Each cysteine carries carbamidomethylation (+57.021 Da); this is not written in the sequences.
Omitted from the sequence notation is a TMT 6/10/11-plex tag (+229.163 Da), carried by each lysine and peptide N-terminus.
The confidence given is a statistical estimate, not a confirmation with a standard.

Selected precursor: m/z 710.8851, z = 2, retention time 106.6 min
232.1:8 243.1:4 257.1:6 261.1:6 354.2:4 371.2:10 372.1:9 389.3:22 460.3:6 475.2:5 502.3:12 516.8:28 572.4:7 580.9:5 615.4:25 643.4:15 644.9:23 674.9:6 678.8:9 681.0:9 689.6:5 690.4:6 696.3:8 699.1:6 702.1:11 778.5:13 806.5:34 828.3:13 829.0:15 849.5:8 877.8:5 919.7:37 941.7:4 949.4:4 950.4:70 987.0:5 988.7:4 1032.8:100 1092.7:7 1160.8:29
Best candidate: DQVAYLIQQN
Assignment confidence: 99%
Runners-up: none
Chemical formula: C60[13C]4H102N15[15N]O20
Monoisotopic mass: 1419.7561 Da
Share of listed intensity explained: 55%
Bond coverage: 6 of 9
Observed mass: 1419.756 Da
Residues whose order the peaks leave open: D1-V3, Q9-N10
Peak annotations: 1032.8 (b7); 919.7 (b6); 806.5 (b5); 1160.8 (b8); 615.4 (y5); 389.3 (y3); 643.4 (b4); 778.5 (y6); 502.3 (y4); 702.1 (prec-H2O 2+); 371.2 (y3-H2O); 849.5 (y7); 572.4 (b3); 261.1 (y2); 243.1 (y2-H2O)

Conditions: Organism: Homo sapiens. Sample conditions: run type: fraction series; strain: Jurkat; material: cells; health: T-cell acute lymphoblastic leukemia cell line; time: 4 hours; tmt channels: vehicle (DMSO) x3, ALV1 1 µM, ALV2 1 µM; fraction: 18. Enzyme used for proteolysis: trypsin. Run on Orbitrap Fusion Lumos, fragmented with CID. The fragment scans are low resolution (about ±0.5 m/z).